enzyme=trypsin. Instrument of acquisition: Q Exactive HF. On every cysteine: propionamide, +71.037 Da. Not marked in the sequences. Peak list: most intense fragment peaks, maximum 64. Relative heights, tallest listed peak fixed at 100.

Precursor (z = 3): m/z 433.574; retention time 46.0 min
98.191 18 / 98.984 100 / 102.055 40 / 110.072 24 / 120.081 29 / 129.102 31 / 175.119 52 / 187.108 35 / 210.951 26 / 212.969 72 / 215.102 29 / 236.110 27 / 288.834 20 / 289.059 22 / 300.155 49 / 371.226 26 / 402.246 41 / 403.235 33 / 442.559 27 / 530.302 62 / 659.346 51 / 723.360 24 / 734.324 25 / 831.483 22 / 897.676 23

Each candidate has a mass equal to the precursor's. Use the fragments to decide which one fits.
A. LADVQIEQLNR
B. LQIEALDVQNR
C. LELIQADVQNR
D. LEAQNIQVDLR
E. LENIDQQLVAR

(A)

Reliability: 99%
Peak identities:
m/z 102.055: immonium E
m/z 175.119: y1
m/z 300.155: b3
m/z 402.246: y3
m/z 530.302: y4
m/z 659.346: y5